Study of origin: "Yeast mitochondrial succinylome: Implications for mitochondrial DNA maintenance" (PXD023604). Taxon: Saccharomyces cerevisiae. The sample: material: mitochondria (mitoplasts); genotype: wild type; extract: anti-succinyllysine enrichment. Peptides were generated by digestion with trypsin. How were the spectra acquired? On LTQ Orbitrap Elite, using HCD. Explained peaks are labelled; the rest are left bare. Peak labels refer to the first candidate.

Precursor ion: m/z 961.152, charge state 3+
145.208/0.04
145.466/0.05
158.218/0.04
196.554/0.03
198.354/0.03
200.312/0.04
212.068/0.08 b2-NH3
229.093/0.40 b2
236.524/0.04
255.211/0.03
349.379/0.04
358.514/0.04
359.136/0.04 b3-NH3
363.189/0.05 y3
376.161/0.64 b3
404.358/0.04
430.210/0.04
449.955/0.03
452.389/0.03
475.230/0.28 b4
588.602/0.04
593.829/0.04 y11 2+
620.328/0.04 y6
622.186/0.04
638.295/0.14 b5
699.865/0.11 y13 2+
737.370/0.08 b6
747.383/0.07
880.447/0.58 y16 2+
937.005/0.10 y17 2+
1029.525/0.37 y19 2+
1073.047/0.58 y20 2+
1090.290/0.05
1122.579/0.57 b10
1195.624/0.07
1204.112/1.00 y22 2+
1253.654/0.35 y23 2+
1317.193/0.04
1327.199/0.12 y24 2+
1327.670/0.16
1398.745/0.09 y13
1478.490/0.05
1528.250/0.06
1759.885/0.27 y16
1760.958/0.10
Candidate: NNFVYVSGQIPYTPDNKPVQGSISEK, 0.90
Explained intensity: 83%
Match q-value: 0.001
Taxon: Saccharomyces cerevisiae
Observed mass: 2880.434 Da
Order not fixed by the main ion series: G8-Q9, P11-T13, P14-D15, N16-Q20, G21-I23, S24-K26